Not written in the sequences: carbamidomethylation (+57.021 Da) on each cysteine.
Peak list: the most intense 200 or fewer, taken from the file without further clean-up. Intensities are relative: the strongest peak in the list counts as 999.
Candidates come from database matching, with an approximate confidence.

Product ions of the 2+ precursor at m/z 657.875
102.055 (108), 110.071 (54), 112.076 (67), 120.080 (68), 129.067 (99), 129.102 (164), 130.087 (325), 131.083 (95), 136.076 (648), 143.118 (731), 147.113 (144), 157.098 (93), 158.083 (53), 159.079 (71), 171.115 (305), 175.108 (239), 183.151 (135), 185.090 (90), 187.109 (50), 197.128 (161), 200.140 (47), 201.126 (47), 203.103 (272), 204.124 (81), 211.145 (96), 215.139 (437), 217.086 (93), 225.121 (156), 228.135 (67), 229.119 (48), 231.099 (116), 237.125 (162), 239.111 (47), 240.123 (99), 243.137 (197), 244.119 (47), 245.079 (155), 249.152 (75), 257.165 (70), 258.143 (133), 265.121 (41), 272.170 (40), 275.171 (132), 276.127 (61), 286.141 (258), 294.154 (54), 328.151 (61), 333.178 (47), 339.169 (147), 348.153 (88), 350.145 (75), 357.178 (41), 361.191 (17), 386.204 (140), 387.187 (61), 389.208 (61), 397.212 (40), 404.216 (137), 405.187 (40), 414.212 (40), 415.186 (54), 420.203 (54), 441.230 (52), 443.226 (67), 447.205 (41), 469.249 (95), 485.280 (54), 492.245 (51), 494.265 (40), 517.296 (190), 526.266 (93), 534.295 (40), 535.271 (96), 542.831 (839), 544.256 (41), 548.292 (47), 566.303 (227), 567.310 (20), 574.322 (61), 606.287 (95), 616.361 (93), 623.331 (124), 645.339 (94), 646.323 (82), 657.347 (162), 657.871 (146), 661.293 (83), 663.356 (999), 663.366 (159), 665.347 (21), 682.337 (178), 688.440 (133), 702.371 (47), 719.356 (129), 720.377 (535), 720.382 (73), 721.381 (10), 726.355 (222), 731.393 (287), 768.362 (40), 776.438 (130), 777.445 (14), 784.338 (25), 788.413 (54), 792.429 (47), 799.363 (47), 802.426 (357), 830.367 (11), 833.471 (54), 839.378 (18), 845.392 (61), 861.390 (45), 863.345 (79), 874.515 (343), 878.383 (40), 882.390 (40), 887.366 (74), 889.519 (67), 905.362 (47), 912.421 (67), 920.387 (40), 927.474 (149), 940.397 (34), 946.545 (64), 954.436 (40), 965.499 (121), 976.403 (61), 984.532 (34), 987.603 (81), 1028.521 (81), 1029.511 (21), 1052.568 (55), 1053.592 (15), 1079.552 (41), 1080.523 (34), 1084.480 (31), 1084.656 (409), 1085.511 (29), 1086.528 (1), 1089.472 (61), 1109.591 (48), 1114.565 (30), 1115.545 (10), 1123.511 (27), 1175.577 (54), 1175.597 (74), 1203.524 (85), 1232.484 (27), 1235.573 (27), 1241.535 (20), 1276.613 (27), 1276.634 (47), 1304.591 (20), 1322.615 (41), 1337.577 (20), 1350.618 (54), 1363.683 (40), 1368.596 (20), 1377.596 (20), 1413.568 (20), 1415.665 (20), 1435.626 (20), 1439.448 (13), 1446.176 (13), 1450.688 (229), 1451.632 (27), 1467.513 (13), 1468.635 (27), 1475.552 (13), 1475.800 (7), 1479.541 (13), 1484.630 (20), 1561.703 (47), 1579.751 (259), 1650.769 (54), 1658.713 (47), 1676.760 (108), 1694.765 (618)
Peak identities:
  102.055 imm E
  129.102 y1-H2O
  130.087 y1-NH3
  147.113 y1
  203.103 a2
  231.099 b2
  328.151 b3
  441.230 b4
  542.831 y9^2
  688.440 y6
  874.515 y7
  927.474 b8
  987.603 y8
  1084.656 y9
Rank 1: TEPLWSVNLKK (0.99)
PTMs: none; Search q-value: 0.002; Protein match: Vitellogenin-1 (A0A1Z5LDG1); Position in protein: 67-77; Protein's organism: Ornithodoros moubata

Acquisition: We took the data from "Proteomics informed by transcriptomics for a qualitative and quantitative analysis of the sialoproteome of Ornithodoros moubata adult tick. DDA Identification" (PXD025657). Species: Ornithodoros moubata. The sample: material: saliva; time: adult. Proteolytic enzyme: trypsin. Analysis was carried out on TripleTOF 6600.